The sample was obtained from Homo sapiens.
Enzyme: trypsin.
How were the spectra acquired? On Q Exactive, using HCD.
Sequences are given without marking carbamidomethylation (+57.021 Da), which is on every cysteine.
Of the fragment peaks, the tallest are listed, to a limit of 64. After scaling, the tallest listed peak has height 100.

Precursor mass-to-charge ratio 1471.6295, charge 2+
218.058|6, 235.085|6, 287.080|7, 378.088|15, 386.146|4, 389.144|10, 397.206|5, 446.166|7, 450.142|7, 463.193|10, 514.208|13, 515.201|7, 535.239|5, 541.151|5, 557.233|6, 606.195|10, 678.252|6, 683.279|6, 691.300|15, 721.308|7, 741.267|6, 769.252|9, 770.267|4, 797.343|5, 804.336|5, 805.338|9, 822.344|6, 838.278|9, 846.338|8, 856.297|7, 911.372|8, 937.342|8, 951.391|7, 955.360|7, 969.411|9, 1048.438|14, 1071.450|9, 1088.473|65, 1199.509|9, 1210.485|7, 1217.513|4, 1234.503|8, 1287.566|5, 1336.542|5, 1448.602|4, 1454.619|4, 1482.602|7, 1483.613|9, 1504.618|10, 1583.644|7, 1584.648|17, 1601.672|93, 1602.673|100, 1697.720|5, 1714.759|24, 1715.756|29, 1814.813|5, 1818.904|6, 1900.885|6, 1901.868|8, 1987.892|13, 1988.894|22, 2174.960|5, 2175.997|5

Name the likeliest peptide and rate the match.
1) DLCGCYSVSSVLPGCAQPWNHGETFT | very high, 99%

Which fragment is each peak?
{"internal CG": 218.058, "internal CGC": 378.088, "internal PGCA": 386.146, "b3": 389.144, "b4": 446.166, "internal PGCAQ": 514.208, "internal PWNH": 535.239, "internal CGCY": 541.151, "b5": 606.195, "y6": 691.300, "a6": 741.267, "b6": 769.252, "y7": 805.338, "b7-H2O": 838.278, "b7": 856.297, "b8-H2O": 937.342, "b8": 955.360, "y9-NH3": 1071.450, "y9": 1088.473, "y10-NH3": 1199.509, "b11-H2O": 1210.485, "y11": 1287.566, "y13": 1504.618, "y14-H2O": 1583.644, "y14-NH3": 1584.648, "y14": 1601.672, "y14 13C": 1602.673, "y15-NH3": 1697.720, "y15": 1714.759, "y15 13C": 1715.756, "y17": 1900.885, "y18": 1987.892, "y18 13C": 1988.894}